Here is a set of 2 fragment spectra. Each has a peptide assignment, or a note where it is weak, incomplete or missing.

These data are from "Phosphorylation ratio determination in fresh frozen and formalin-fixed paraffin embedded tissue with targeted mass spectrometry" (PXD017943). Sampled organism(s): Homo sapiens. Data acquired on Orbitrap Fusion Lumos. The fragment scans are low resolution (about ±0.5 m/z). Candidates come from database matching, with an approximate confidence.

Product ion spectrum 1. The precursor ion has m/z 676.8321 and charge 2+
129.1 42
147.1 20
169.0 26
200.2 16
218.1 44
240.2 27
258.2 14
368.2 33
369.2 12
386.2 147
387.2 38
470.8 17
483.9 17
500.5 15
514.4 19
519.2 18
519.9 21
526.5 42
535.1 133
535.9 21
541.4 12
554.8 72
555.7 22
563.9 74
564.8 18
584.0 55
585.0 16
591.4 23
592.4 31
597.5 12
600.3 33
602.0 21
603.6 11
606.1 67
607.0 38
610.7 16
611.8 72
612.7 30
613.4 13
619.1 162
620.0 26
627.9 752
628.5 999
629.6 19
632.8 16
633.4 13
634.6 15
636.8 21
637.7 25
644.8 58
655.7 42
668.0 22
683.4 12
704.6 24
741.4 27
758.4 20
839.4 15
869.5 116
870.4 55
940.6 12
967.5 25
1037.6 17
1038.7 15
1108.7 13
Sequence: EQRGLVEGAS[+79.9663]VK
Estimated confidence: medium
Next best: KAEGEEKPT[+79.9663]RK [very low]
The evidence is split between these peptides.
Ions assigned (first sequence): 129.1 is y1-H2O; 240.2 is b2-H2O; 386.2 is a3 or y4-H3PO4; 627.9 is precursor-H3PO4 2+; 668.0 is precursor-H2O 2+; 869.5 is b8; 870.4 is b8 M+1

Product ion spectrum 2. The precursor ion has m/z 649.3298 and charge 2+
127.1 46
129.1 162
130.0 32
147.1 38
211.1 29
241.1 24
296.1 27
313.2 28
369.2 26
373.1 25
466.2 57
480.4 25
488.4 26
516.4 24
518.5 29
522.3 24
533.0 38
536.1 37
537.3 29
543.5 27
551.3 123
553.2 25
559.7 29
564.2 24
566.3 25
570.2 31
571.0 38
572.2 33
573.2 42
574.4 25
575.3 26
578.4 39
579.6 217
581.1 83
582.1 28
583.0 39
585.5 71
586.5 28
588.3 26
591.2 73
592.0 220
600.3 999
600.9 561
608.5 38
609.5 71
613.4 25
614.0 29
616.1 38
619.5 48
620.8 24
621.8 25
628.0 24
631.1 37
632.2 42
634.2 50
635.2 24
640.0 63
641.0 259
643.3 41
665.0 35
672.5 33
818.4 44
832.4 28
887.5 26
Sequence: RRS[+79.9663]PSPAPPPR
Estimated confidence: medium
Next best: RRSPS[+79.9663]PAPPPR [very low]
The fragments leave the site open.
Ions assigned (first sequence): 129.1 is a1; 296.1 is b2-NH3; 313.2 is b2; 369.2 is y3; 466.2 is y4; 566.3 is b5-H3PO4; 600.3 is precursor-H3PO4 2+; 818.4 is y8; 832.4 is b7; 887.5 is y9-H3PO4